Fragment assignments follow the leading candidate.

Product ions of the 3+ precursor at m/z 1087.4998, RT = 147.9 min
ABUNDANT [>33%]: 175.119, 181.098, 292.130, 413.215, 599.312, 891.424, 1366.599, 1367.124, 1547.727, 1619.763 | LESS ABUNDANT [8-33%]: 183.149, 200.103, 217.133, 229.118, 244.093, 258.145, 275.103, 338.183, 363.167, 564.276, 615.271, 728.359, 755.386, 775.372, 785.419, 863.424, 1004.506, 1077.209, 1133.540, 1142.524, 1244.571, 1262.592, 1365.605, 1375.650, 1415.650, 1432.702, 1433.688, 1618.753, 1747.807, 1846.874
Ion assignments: {"413.215": "y3", "599.312": "y5", "728.359": "y6", "891.424": "y7", "1004.506": "y8", "1133.540": "y9", "1262.592": "y10", "1432.702": "y12", "1547.727": "y13", "1618.753": "y14", "1747.807": "y15", "1846.874": "y16", "292.130": "b2", "363.167": "b3", "258.145": "y2-H2O", "1244.571": "y10-H2O", "275.103": "b2-NH3", "200.103": "int(QA)", "229.118": "int(EV)", "244.093": "int(EN)"}
Best hit: YQAQFAGYLENEVEADGLEELYESVHEK, 0.99
Modified residues: none
Calculated mass: 3259.4833 Da
Precursor error: -1.8 ppm
Intensity explained: 53%
Cleavages seen: 14 of 27
Stretches of unproven order: Y1-Q2, Q4-E12, G17-L18, S24-V25, H26-K28

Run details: The sample: organism: Thalassiosira pseudonana; strain: CCMP1335; material: whole cells; treatment: cobalt added (no zinc); time: log phase; medium: EDTA-buffered trace metal seawater medium. The digesting enzyme was trypsin. The measurements were made on Q Exactive.